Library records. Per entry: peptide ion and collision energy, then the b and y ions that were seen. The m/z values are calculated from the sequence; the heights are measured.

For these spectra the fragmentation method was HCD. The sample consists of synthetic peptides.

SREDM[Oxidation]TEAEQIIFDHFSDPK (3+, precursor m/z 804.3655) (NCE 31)
147.113  17% "y1"
244.166  100% "y2"
368.650  2% "b6(2+)"
373.183  2% "b3"
468.690  3% "b8(2+)"
488.210  11% "b4"
533.211  4% "b9(2+)"
593.293  4% "y5"
597.241  5% "b10(2+)"
635.245  2% "b5"
653.783  5% "b11(2+)"
730.352  8% "y6"
736.293  2% "b6"
845.379  7% "y7"
865.336  12% "b7"
909.902  4% "b15(2+)"
936.373  9% "b8"
983.436  2% "b16(2+)"
992.447  10% "y8"
1026.952  2% "b17(2+)"
1065.415  13% "b9"
1084.478  32% "y18(2+)"
1105.531  13% "y9"
1193.474  15% "b10"
1218.615  5% "y10"
1306.558  9% "b11"
1419.642  5% "b12"
1681.737  4% "b14"

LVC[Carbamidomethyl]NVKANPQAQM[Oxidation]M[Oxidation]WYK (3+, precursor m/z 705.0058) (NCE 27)
147.113  9% "y1"
213.160  37% "b2"
310.176  10% "y2"
373.190  10% "b3"
450.242  2% "b8(2+)"
459.696  3% "y6(2+)"
487.233  5% "b4"
495.215  5% "y7(2+)"
496.255  6% "y3"
498.768  5% "b9(2+)"
562.798  5% "b10(2+)"
586.302  8% "b5"
598.316  4% "b11(2+)"
607.770  49% "y9(2+)"
643.291  7% "y4"
662.346  3% "b12(2+)"
664.792  2% "y10(2+)"
735.863  1% "b13(2+)"
764.358  12% "y12(2+)"
785.434  3% "b7"
790.326  11% "y5"
813.892  8% "y13(2+)"
870.913  19% "y14(2+)"
899.477  26% "b8"
918.385  18% "y6"
950.929  100% "y15(2+)"
983.952  1% "b16(2+)"
989.422  36% "y7"
1000.463  7% "y16(2+)"
1117.480  3% "y8"
1124.588  1% "b10"
1195.625  2% "b11"
1214.533  17% "y9"
1328.576  4% "y10"
1399.613  5% "y11"
1527.708  2% "y12"

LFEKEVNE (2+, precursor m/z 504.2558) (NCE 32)
148.060  44% "y1"
261.160  43% "b2"
262.103  25% "y2"
361.172  5% "y3"
390.202  12% "b3"
490.214  4% "y4"
518.297  6% "b4"
618.309  33% "y5"
647.340  27% "b5"
746.408  26% "b6"
747.352  100% "y6"
860.451  8% "b7"
894.420  52% "y7"

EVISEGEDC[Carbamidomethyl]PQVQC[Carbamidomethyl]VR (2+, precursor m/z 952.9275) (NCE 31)
175.119  13% "y1"
229.118  46% "b2"
274.187  7% "y2"
342.202  10% "b3"
429.234  5% "b4"
434.218  25% "y3"
523.747  4% "y8(2+)"
558.277  2% "b5"
562.277  54% "y4"
615.298  2% "b6"
661.345  20% "y5"
674.293  2% "y11(2+)"
744.341  2% "b7"
782.330  3% "y13(2+)"
789.404  6% "y6"
838.872  2% "y14(2+)"
859.368  2% "b8"
886.456  100% "y7"
1019.399  3% "b9"
1046.487  46% "y8"
1161.514  36% "y9"
1290.557  12% "y10"
1347.578  47% "y11"
1476.621  10% "y12"
1563.653  18% "y13"
1676.737  2% "y14"

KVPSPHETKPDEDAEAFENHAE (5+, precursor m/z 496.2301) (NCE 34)
148.060  77% "y1"
219.098  12% "y2"
228.171  46% "b2"
323.687  8% "b6(2+)"
356.156  58% "y3"
373.659  38% "y6(2+)"
388.208  4% "b7(2+)"
412.255  4% "b4"
449.230  12% "b12(3+)"
470.199  65% "y4"
487.572  19% "b13(3+)"
511.251  42% "b14(3+)"
554.265  23% "b15(3+)"
577.944  8% "b16(3+)"
599.242  100% "y5"
673.341  15% "b12(2+)"
730.854  12% "b13(2+)"
746.310  31% "y6"
766.373  15% "b14(2+)"
830.894  15% "b15(2+)"

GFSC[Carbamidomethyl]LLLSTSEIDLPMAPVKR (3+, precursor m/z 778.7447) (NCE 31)
175.119  13% "y1"
205.097  20% "b2"
292.129  8% "b3"
399.736  17% "y7(2+)"
456.278  7% "y8(2+)"
499.335  20% "y4"
565.244  9% "b5"
570.372  9% "y5"
634.855  3% "y11(2+)"
701.413  8% "y6"
728.895  11% "y13(2+)"
772.411  42% "y14(2+)"
791.412  5% "b7"
798.465  100% "y7"
828.953  51% "y15(2+)"
885.495  37% "y16(2+)"
911.549  27% "y8"
942.037  19% "y17(2+)"
1022.052  9% "y18(2+)"
1026.576  31% "y9"
1065.568  15% "y19(2+)"
1139.661  13% "y10"
1268.703  7% "y11"
1355.735  5% "y12"
1456.783  3% "y13"
1543.815  6% "y14"